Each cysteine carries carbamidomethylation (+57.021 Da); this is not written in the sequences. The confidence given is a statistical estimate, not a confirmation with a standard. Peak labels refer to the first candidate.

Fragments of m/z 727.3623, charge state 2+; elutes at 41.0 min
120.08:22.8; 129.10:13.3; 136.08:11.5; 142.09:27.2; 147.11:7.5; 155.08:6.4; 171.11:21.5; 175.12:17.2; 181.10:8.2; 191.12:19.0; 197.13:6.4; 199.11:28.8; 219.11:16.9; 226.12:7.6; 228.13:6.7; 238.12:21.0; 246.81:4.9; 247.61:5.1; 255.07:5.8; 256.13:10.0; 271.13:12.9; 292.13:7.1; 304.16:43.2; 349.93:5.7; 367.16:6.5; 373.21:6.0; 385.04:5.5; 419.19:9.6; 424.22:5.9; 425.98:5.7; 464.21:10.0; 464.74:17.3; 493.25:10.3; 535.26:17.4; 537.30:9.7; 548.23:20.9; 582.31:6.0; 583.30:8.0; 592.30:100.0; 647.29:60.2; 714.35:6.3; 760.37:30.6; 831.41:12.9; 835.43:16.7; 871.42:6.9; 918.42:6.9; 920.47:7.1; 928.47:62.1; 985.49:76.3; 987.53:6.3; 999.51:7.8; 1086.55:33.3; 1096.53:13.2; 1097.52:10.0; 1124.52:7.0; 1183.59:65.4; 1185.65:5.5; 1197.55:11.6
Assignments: [(175.12, "y1"), (304.16, "y2"), (419.19, "y3"), (548.23, "y4"), (647.29, "y5"), (760.37, "y6"), (831.41, "y7"), (928.47, "y8"), (464.74, "y8^2"), (985.49, "y9"), (493.25, "y9^2"), (1086.55, "y10"), (1183.59, "y11"), (592.30, "y11^2"), (142.09, "b1"), (271.13, "b2"), (535.26, "y10-NH3^2"), (583.30, "y11-H2O^2"), (155.08, "internal GP"), (171.11, "internal PT-CO"), (181.10, "internal PT-H2O"), (199.11, "internal PT"), (226.12, "internal GPA"), (238.12, "internal PTG-H2O"), (256.13, "internal PTG"), (424.22, "internal PTGPA"), (537.30, "internal PTGPAI")]
Interpretation: [+42.0106]-VEPTGPAIVEDER
Chance of being right: 99%
Modified residues: acetylation on the N-terminus; Calculated mass: 1452.7096 Da; Share of listed intensity explained: 73%; Bonds covered: 12 of 12; Source protein: Probable 26S proteasome regulatory subunit 10B (rpt-4, O17071); Precursor neutral mass: 1452.710 Da; Order not fixed by the main ion series: none

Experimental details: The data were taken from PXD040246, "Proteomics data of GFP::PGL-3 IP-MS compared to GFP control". The sample was sourced from Caenorhabditis elegans. Experimental condition: material: embryos; treatment: heat stress (26 °C); extract: GFP-Trap immunoprecipitation. Digestion enzyme: trypsin. MS instrument: Orbitrap Exploris 480 | fragmentation: HCD.